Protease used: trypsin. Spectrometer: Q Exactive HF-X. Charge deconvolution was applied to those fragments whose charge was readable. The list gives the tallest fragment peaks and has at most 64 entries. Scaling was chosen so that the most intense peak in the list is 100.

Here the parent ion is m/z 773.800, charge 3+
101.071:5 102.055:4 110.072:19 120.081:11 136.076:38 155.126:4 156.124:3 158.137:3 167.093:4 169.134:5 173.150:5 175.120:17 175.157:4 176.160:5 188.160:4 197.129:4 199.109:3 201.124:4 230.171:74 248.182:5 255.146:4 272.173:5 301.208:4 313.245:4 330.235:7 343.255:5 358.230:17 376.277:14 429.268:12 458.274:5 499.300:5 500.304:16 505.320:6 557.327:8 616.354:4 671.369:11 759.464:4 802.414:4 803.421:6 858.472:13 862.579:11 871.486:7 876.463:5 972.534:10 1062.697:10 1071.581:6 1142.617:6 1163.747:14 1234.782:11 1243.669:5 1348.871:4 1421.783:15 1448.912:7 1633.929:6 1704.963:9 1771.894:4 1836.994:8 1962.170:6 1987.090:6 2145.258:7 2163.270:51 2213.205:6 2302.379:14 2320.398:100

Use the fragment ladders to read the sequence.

The precursor m/z of 773.800 at charge 3+ translates to a neutral mass of 2318.378 Da.

Series: y; read from: C-terminus; start: water plus a proton (19.018):
y1 376.277: +357.259 = K(+229.16)
y2 505.320: +129.043 = E
y3 862.579: +357.259 = K(+229.16)
y5 1062.697: +200.118 = tentatively L/I + S, or T + V, order unknown
y6 1163.747: +101.050 = T
y7 1234.782: +71.035 = A
y9 1448.912: +214.130 = tentatively L/I + T, order unknown
y(n) 1962.170: +513.258 = an unassigned stretch
How far from the last y ion to MH+? 357.22 = Q with the terminal +229.16

b series from the N-terminal end, starting value H+ (1.007):
b1 358.230: +357.223 = Q with the terminal +229.16
b2 429.268: +71.038 = A
b3 557.327: +128.059 = Q
b4 671.369: +114.042 = N
b6 871.486: +200.117 = tentatively L/I + S, or T + V, order unknown
b7 972.534: +101.048 = T

The complement of y 1234.782 lies 113.08 from b 972.534: L/I

Result: [+229.1629]-QAQN<200.117>TLAT<200.118>K[+229.1629]EK[+229.1629], incomplete where a mass is shown. Each L may be isoleucine.

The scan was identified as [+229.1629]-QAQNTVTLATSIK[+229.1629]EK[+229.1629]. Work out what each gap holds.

TV accounts for the 200.117 gap (calc. 200.116).
SI accounts for the 200.118 gap (calc. 200.116).
Peptide mass: 2318.378 Da (calculated).

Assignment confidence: confident
Fragment matches: y1 at 376.277; y2 at 505.320; y3 at 862.579; y5 at 1062.697; y6 at 1163.747; y7 at 1234.782; y9 at 1448.912; y14 at 1962.170; b1 at 358.230; b2 at 429.268; b3 at 557.327; b4 at 671.369; b6 at 871.486; b7 at 972.534; a1 at 330.235; immonium Q at 101.071; immonium E at 102.055; whole tag at 230.171